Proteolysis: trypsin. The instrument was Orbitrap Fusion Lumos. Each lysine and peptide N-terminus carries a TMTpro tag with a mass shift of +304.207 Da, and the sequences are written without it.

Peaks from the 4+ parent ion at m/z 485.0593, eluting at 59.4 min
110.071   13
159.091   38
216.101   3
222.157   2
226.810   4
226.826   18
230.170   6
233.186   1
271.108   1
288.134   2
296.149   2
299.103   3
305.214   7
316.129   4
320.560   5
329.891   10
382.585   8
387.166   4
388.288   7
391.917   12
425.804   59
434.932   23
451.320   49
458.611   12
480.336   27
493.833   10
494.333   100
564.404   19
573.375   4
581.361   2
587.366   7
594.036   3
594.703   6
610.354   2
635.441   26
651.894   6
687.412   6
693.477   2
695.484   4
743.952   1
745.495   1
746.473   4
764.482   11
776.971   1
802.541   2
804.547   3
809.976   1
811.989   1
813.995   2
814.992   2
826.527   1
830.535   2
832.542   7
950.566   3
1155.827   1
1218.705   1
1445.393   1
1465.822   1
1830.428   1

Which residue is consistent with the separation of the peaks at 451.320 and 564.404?
Observed 113.084, residue mass 113.084, matched to leucine or isoleucine (L/I).

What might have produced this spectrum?
LKHWEAIK, 99%

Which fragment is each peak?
{"y1+": 451.32, "y2+": 564.40, "y3+": 635.44, "y4+": 764.48, "y5+": 950.57, "b2++": 425.80, "b3++": 494.33, "b3+++": 329.89, "b4+++": 391.92, "b5++": 651.89, "b5+++": 434.93, "b6++": 687.41, "b6+++": 458.61, "b7++": 743.95, "y4-H2O+": 746.47, "int(WE-CO)": 288.13, "int(WE)": 316.13, "int(WEA)": 387.17, "imm. H": 110.07, "imm. W": 159.09, "tag ion": 305.21}

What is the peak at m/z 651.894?
m/z: 651.894 | Ion: b5++ | Description: the first 5 residues (LKHWE), charge 2+

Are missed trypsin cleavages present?
Yes; the enzyme missed 1, after K2.